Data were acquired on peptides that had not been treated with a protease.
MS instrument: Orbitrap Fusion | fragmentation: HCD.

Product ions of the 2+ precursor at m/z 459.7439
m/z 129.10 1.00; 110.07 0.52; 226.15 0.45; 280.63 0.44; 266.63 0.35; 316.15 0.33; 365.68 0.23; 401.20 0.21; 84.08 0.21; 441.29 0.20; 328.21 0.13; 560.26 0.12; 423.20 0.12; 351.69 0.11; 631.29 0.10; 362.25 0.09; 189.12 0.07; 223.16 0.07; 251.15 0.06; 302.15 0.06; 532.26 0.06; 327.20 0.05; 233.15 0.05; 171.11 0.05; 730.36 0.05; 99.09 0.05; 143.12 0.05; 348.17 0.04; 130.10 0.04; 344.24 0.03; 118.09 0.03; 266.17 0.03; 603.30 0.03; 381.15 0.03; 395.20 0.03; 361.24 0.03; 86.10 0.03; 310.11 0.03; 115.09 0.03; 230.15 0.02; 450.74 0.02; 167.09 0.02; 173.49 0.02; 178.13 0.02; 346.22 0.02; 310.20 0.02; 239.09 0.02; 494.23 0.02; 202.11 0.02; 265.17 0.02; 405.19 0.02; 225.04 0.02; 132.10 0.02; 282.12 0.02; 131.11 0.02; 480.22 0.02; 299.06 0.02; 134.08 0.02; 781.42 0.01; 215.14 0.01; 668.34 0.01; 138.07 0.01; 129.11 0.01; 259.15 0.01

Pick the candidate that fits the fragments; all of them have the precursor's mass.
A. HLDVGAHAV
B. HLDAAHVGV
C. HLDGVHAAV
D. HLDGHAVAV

Chosen: D (HLDGHAVAV).

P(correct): 99%
Assignments:
110.07,Imm-H
280.63,b5^2
316.15,b6^2
365.68,b7^2
401.20,b8^2
560.26,b5
423.20,b4
631.29,b6
189.12,y2
223.16,a2
251.15,b2
532.26,a5
171.11,y2-H2O
730.36,b7
348.17,b3-H2O
118.09,y1
603.30,a6
381.15,internal DGHA
395.20,a4
86.10,Imm-L/I
310.11,internal DGH
450.74,parent-H2O^2
405.19,b4-H2O
781.42,y8
668.34,y7